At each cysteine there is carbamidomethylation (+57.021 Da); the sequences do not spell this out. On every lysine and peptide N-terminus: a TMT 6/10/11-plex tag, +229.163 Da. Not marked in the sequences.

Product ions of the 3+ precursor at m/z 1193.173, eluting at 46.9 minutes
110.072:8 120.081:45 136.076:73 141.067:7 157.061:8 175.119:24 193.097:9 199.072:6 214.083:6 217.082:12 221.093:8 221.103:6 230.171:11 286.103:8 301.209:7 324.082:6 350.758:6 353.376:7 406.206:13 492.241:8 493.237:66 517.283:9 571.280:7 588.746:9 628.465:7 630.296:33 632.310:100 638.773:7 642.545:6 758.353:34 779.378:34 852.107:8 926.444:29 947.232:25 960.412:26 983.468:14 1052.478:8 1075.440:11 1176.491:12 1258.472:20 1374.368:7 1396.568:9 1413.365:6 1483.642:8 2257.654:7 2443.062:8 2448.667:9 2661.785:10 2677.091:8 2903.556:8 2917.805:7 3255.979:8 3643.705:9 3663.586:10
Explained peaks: 175.119: y1, 406.206: y4, 493.237: y5, 630.296: y6, 758.353: y7, 960.412: y9, 1075.440: y10, 1176.491: y11, 588.746: y11^2, 1396.568: y13, 301.209: b1, 517.283: b3, 632.310: b4, 779.378: b5, 926.444: b6, 983.468: b7, 193.097: int. GY-CO, 199.072: int. SE-H2O, 217.082: int. SE, 221.093: int. GY, 110.072: imm(H), 120.081: imm(F), 136.076: imm(Y), 230.171: tag ion
Top candidate: ASEDFFGSSSGYSSEDDLAGYTDSDQHSSGSR
Reliability: 90%
Alternatives: none close
Modifications: only the fixed ones; Chemical formula: C145[13C]4H214N39[15N]O63; Intensity explained: 70%; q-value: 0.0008; Neutral mass: 3576.497 Da; Residues the ladder does not order: S2-E3, S8-A19, G20-Y21, S24-D25, S29-S31

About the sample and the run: Origin (species): Mus musculus. Digestion of the proteins employed trypsin. Recorded with HCD fragmentation (instrument: Q Exactive).